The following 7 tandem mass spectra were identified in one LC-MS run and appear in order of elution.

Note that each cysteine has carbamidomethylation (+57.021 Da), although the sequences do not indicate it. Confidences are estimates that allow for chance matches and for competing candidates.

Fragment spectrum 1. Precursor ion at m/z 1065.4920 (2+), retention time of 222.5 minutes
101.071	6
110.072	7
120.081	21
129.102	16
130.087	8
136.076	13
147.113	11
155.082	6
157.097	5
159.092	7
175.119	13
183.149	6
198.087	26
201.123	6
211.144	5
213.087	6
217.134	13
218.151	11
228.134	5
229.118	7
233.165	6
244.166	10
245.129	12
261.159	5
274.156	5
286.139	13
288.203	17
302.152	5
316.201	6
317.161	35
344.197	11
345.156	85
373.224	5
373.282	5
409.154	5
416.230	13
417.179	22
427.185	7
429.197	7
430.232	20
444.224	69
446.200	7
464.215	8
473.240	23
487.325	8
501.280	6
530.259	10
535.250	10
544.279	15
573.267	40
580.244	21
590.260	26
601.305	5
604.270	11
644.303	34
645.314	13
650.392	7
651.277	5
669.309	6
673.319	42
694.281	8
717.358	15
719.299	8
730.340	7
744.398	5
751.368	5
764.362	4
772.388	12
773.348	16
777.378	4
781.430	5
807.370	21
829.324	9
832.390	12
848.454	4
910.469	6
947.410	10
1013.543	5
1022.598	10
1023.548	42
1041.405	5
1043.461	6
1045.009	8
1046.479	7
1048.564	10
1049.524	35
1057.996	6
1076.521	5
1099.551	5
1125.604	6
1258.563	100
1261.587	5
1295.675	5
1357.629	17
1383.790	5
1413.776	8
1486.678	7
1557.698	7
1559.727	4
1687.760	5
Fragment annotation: 147.113 = y1+ +K | 218.151 = y2+ +A | 430.232 = y4+ +PD | 590.260 = y5+ +C | 719.299 = y6+ +E | 832.390 = y7+ +L | 947.410 = y8+ +D | 1046.479 = y9+ +V | 1258.563 = y11+ +PD | 1357.629 = y12+ +V | 1486.678 = y13+ +E | 1557.698 = y14+ +A | 198.087 = b2+ +(+43.01)-GP | 345.156 = b3+ +F | 444.224 = b4+ +V | 573.267 = b5+ +E | 644.303 = b6+ +A | 773.348 = b7+ +E | 129.102 = y1-H2O+ | 130.087 = y1-NH3+ | 201.123 = y2-NH3+ | 317.161 = a3+ | 416.230 = a4+ | 213.087 = internal-PD | 217.134 = internal-PF-CO | 229.118 = internal-VE | 245.129 = internal-PF | 344.197 = internal-PFV | 427.185 = internal-PDVD | 429.197 = internal-VEAE | 473.240 = internal-PFVE | 544.279 = internal-PFVEA | 669.309 = internal-PDVDLE | 673.319 = internal-PFVEAE | 120.081 = immonium F
Leading candidate: (+43.01)-GPFVEAEVPDVDLECPDAK
P(correct): 99%
PTMs: carbamylation on the N-terminus | Formula: C92H140N22O34S | Theoretical neutral mass: 2128.9623 Da | Share of listed intensity explained: 57% | Residues the ladder does not order: G1-P2, P9-D10, P16-D17

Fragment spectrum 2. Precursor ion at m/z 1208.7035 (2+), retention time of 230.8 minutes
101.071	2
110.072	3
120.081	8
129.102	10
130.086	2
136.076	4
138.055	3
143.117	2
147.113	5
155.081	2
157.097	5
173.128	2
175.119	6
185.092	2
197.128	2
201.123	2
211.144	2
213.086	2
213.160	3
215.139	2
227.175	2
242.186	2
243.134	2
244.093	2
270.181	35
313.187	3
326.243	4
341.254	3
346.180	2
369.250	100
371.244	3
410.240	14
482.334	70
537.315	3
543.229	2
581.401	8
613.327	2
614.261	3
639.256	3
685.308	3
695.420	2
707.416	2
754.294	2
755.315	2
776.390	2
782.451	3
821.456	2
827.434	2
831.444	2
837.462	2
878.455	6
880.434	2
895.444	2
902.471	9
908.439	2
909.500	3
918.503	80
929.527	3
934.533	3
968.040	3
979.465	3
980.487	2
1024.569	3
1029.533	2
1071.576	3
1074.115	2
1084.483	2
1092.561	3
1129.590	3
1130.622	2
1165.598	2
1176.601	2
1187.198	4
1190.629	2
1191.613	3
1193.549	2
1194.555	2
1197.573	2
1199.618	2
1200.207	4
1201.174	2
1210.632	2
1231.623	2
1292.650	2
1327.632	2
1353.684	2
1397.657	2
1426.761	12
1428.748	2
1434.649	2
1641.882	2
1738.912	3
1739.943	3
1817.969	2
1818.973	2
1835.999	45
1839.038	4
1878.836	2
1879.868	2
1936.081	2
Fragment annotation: 175.119 = y1+ +R | 346.180 = y3+ +GN | 902.471 = y9+ | 1129.590 = y11+ +NI | 1426.761 = y14+ +PTV | 1641.882 = y16+ +SK | 821.456 = y16++ | 1835.999 = y18+ +PP | 918.503 = y18++ | 968.040 = y19++ +V | 1024.569 = y20++ +L | 1074.115 = y21++ +V | 157.097 = b1+ +(+43.01)-L | 270.181 = b2+ +I | 369.250 = b3+ +V | 482.334 = b4+ +L | 581.401 = b5+ +V | 1817.969 = y18-H2O+ | 1818.973 = y18-NH3+ | 909.500 = y18-H2O++ | 129.102 = a1+ | 242.186 = a2+ | 341.254 = a3+ | 173.128 = internal-TV-CO | 185.092 = internal-PS | 197.128 = internal-VP | 201.123 = internal-TV | 211.144 = internal-IP | 213.160 = internal-IV | 215.139 = internal-TI | 313.187 = internal-PSK | 326.243 = internal-IVL | 410.240 = internal-PPSK
Leading candidate: (+43.01)-LIVLVPPSKPTVNIPSSATIGNR
P(correct): 99%
PTMs: carbamylation on the N-terminus | Formula: C108H186N30O32 | Theoretical neutral mass: 2415.3849 Da | Share of listed intensity explained: 72% | Residues the ladder does not order: S8-K9, P10-V12, N13-I14, P15-I20, G21-N22

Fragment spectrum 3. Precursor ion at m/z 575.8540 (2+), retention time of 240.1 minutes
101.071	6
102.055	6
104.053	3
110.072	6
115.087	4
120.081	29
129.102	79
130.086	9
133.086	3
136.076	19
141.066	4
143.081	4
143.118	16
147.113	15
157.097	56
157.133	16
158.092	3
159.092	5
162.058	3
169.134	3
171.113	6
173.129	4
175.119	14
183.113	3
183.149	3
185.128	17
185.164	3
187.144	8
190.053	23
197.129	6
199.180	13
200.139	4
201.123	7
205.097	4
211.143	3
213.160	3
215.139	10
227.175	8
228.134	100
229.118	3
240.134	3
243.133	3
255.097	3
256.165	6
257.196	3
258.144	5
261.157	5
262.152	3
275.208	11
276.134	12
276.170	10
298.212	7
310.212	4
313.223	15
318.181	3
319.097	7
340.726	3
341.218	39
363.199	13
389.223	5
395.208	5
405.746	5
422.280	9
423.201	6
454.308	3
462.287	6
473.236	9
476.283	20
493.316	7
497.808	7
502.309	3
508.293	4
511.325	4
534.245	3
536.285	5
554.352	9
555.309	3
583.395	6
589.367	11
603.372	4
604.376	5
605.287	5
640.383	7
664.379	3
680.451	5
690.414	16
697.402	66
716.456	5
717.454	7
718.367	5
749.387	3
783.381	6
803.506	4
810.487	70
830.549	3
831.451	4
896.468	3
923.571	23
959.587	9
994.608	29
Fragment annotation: 147.113 = y1+ +K | 275.208 = y2+ +K | 422.280 = y3+ +F | 493.316 = y4+ +A | 640.383 = y5+ +F | 697.402 = y6+ +G | 810.487 = y7+ +L | 405.746 = y7++ | 923.571 = y8+ +I | 462.287 = y8++ | 994.608 = y9+ +A | 497.808 = y9++ | 157.097 = b1+ +(+43.01)-I | 228.134 = b2+ +A | 341.218 = b3+ +I | 511.325 = b5+ +LG | 130.086 = y1-NH3+ | 257.196 = y2-H2O+ | 476.283 = y4-NH3+ | 129.102 = a1+ | 200.139 = a2+ | 313.223 = a3+ | 143.118 = internal-LG-CO | 157.133 = internal-AI-CO | 171.113 = internal-LG | 185.128 = internal-AI | 199.180 = internal-IL-CO | 205.097 = internal-GF | 227.175 = internal-IL | 276.134 = internal-GFA | 276.170 = internal-FK | 298.212 = internal-AIL | 318.181 = internal-LGF | 423.201 = internal-GFAF | 120.081 = immonium F
Leading candidate: (+43.01)-IAILGFAFKK
P(correct): 99%
PTMs: carbamylation on the N-terminus | Formula: C57H91N13O12 | Theoretical neutral mass: 1149.6910 Da | Share of listed intensity explained: 67% | Residues the ladder does not order: none

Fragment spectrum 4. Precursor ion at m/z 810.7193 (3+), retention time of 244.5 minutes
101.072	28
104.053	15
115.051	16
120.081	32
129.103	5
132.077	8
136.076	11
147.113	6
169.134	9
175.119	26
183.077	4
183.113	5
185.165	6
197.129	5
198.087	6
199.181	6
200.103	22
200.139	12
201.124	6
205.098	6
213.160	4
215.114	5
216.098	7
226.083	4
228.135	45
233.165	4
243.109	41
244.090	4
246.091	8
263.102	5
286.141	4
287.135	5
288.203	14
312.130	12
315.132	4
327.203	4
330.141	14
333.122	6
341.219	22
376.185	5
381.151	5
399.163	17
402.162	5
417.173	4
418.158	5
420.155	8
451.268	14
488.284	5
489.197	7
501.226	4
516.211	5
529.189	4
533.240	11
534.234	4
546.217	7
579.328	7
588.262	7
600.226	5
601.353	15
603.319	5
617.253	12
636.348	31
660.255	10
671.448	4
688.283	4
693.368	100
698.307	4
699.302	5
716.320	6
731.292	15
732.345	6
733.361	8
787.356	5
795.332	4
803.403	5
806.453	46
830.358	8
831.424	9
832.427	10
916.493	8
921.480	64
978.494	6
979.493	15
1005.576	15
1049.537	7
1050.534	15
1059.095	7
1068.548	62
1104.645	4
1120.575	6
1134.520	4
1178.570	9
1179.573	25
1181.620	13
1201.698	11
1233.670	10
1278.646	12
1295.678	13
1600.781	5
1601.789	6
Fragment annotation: 175.119 = y1+ +R | 288.203 = y2+ +L | 451.268 = y3+ +Y | 579.328 = y4+ +Q | 636.348 = y5+ +G | 693.368 = y6+ +G | 806.453 = y7+ +L | 921.480 = y8+ +D | 1068.548 = y9+ +F | 1295.678 = y11+ +NL | 1600.781 = y14+ +SSM | 115.051 = b1+ +(+43.01)-A | 243.109 = b2+ +Q | 330.141 = b3+ +S | 417.173 = b4+ +S | 660.255 = b6+ +QD | 731.292 = b7+ +A | 830.358 = b8+ +V | 1050.534 = y9-H2O+ | 1278.646 = y11-NH3+ | 226.083 = b2-NH3+ | 312.130 = b3-H2O+ | 399.163 = b4-H2O+ | 215.114 = a2+ | 198.087 = internal-QS-H2O | 200.139 = internal-NL-CO | 216.098 = internal-QS | 228.135 = internal-NL | 246.091 = internal-MN | 263.102 = internal-FD | 286.141 = internal-DAV | 315.132 = internal-QDA | 333.122 = internal-SMN | 376.185 = internal-LFD | 402.162 = internal-SQDA | 418.158 = internal-SSQD | 420.155 = internal-SSMN | 101.072 = immonium Q | 104.053 = immonium M | 120.081 = immonium F | 136.076 = immonium Y | 1601.789 = y14+ M+1
Leading candidate: (+43.01)-AQSSQDAVSSMNLFDLGGQYLR
P(correct): 99%
PTMs: carbamylation on the N-terminus | Formula: C102H160N30O37S | Theoretical neutral mass: 2429.1281 Da | Share of listed intensity explained: 64% | Residues the ladder does not order: Q5-D6, S9-M11, N12-L13

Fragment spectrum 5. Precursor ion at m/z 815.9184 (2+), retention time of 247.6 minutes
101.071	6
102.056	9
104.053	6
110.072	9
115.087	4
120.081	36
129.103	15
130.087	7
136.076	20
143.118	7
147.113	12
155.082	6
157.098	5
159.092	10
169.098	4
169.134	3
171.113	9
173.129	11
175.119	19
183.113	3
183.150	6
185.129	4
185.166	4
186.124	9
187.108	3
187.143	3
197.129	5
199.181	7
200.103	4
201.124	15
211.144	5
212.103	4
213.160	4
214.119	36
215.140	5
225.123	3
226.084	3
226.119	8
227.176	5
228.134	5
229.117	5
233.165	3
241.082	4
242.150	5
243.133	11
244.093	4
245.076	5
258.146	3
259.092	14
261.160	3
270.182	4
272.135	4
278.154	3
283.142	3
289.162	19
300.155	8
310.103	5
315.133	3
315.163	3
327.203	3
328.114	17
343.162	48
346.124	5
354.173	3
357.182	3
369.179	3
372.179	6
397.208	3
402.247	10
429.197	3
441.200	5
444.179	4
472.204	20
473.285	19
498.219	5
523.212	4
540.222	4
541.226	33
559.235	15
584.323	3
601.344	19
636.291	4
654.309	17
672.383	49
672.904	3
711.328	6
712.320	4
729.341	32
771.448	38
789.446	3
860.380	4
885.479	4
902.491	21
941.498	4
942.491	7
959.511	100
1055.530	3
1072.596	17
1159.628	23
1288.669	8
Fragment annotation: 175.119 = y1+ +R | 289.162 = y2+ +N | 402.247 = y3+ +L | 473.285 = y4+ +A | 601.344 = y5+ +Q | 672.383 = y6+ +A | 771.448 = y7+ +V | 902.491 = y8+ +M | 959.511 = y9+ +G | 1072.596 = y10+ +L | 1159.628 = y11+ +S | 1288.669 = y12+ +E | 214.119 = b2+ +(+43.01)-GL | 343.162 = b3+ +E | 472.204 = b4+ +E | 559.235 = b5+ +S | 729.341 = b7+ +LG | 860.380 = b8+ +M | 272.135 = y2-NH3+ | 942.491 = y9-NH3+ | 541.226 = b5-H2O+ | 654.309 = b6-H2O+ | 711.328 = b7-H2O+ | 186.124 = a2+ | 143.118 = internal-LG-CO | 171.113 = internal-LG | 173.129 = internal-SL-CO | 183.113 = internal-SL-H2O | 185.129 = internal-AL | 200.103 = internal-AQ | 201.124 = internal-SL | 215.140 = internal-LE-CO | 225.123 = internal-LE-H2O | 228.134 = internal-LN | 241.082 = internal-EE-H2O | 243.133 = internal-LE | 258.146 = internal-SLG | 259.092 = internal-EE | 328.114 = internal-EES-H2O | 346.124 = internal-EES | 372.179 = internal-LEE | 101.071 = immonium Q | 102.056 = immonium E | 104.053 = immonium M
Leading candidate: (+43.01)-GLEESLGMVAQALNR
P(correct): 99%
PTMs: carbamylation on the N-terminus | Formula: C67H115N21O24S | Theoretical neutral mass: 1629.8145 Da | Share of listed intensity explained: 70% | Residues the ladder does not order: G1-L2

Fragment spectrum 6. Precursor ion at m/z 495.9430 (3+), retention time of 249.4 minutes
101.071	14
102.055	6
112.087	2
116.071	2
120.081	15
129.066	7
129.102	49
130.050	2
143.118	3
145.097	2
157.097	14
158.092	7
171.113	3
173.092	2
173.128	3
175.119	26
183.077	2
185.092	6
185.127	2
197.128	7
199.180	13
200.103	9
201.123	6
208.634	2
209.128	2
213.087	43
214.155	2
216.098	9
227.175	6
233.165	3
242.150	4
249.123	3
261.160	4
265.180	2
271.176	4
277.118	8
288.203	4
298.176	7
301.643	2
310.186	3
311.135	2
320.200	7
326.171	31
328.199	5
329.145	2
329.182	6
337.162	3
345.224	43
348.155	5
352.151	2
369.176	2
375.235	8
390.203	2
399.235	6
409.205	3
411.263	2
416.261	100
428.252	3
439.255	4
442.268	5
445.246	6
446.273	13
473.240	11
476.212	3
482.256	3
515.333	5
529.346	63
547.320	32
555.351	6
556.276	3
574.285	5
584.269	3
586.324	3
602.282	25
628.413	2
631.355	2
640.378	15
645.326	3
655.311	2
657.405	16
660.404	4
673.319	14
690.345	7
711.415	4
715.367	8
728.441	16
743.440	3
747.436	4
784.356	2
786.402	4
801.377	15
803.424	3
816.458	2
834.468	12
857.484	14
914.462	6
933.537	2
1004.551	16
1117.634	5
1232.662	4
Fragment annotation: 175.119 = y1+ +R | 288.203 = y2+ +L | 345.224 = y3+ +G | 416.261 = y4+ +A | 208.634 = y4++ | 529.346 = y5+ +I | 265.180 = y5++ | 657.405 = y6+ +Q | 728.441 = y7+ +A | 857.484 = y8+ +E | 1004.551 = y9+ +F | 1117.634 = y10+ +I | 1232.662 = y11+ +D | 157.097 = b1+ +(+43.01)-L | 369.176 = b3+ +PD | 482.256 = b4+ +I | 158.092 = y1-NH3+ | 271.176 = y2-NH3+ | 328.199 = y3-NH3+ | 399.235 = y4-NH3+ | 640.378 = y6-NH3+ | 711.415 = y7-NH3+ | 129.102 = a1+ | 129.066 = internal-AG | 143.118 = internal-GL-CO | 171.113 = internal-GL | 185.092 = internal-PD-CO | 185.127 = internal-IA | 200.103 = internal-AQ | 213.087 = internal-PD | 214.155 = internal-QI-CO | 233.165 = internal-IF-CO | 242.150 = internal-QI | 249.123 = internal-FE-CO | 261.160 = internal-IF | 277.118 = internal-FE | 311.135 = internal-EAQ-H2O | 326.171 = internal-PDI | 329.145 = internal-EAQ | 348.155 = internal-FEA | 390.203 = internal-IFE | 473.240 = internal-PDIF | 476.212 = internal-FEAQ | 602.282 = internal-PDIFE | 673.319 = internal-PDIFEA | 101.071 = immonium Q | 102.055 = immonium E | 112.087 = immonium R-NH3 | 120.081 = immonium F
Leading candidate: (+43.01)-LPDIFEAQIAGLR
P(correct): 99%
PTMs: carbamylation on the N-terminus | Formula: C67H108N18O20 | Theoretical neutral mass: 1484.7987 Da | Share of listed intensity explained: 71% | Residues the ladder does not order: none

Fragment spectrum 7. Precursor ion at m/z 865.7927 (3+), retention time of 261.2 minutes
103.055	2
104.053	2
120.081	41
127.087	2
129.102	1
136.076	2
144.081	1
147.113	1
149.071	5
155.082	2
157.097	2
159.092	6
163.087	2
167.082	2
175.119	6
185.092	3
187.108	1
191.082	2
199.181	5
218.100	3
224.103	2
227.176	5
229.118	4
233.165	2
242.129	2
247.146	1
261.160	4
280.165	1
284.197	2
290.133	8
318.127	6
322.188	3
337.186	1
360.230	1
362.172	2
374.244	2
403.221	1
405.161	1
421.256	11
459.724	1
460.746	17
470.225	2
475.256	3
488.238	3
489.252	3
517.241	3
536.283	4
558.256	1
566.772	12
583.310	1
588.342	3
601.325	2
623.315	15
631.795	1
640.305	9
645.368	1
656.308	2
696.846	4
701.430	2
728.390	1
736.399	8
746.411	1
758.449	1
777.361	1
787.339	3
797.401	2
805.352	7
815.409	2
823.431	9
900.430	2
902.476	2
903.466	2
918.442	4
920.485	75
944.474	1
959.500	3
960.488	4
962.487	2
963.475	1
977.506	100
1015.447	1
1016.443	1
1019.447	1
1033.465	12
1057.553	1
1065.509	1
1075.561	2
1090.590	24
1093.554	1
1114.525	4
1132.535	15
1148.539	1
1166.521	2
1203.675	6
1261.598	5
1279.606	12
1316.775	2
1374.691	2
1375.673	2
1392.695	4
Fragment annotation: 175.119 = y1+ +R | 322.188 = y2+ +F | 421.256 = y3+ +V | 536.283 = y4+ +D | 623.315 = y5+ +S | 736.399 = y6+ +I | 823.431 = y7+ +S | 920.485 = y8+ +P | 460.746 = y8++ | 977.506 = y9+ +G | 489.252 = y9++ | 1090.590 = y10+ +L | 1203.675 = y11+ +L | 318.127 = b2+ +WM | 405.161 = b3+ +S | 805.352 = b7+ | 918.442 = b8+ +I | 1033.465 = b9+ +D | 1132.535 = b10+ +V | 1279.606 = b11+ +F | 1392.695 = b12+ +L | 902.476 = y8-H2O+ | 903.466 = y8-NH3+ | 959.500 = y9-H2O+ | 960.488 = y9-NH3+ | 787.339 = b7-H2O+ | 900.430 = b8-H2O+ | 1015.447 = b9-H2O+ | 1114.525 = b10-H2O+ | 1261.598 = b11-H2O+ | 290.133 = a2+ | 777.361 = a7+ | 127.087 = internal-GP-CO | 155.082 = internal-GP | 157.097 = internal-PS-CO | 167.082 = internal-PS-H2O | 185.092 = internal-PS | 199.181 = internal-II-CO | 227.176 = internal-II | 229.118 = internal-ID | 233.165 = internal-FL-CO | 247.146 = internal-VF | 261.160 = internal-FL | 284.197 = internal-GII | 360.230 = internal-VFL | 362.172 = internal-DVF | 374.244 = internal-FLL | 475.256 = internal-IDVF | 104.053 = immonium M | 120.081 = immonium F | 159.092 = immonium W | 1016.443 = b9-H2O+ M+1
Leading candidate: WMSETGIIDVFLLLGPSISDVFR
P(correct): 99%
PTMs: none | Formula: C121H187N27O34S | Theoretical neutral mass: 2594.3454 Da | Share of listed intensity explained: 82% | Residues the ladder does not order: W1-M2, E4-I7

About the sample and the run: The sample originates from Homo sapiens. Sample conditions: material: cell line; strain: SNU119. Proteins were cut into peptides with trypsin. The data were collected using HCD fragmentation.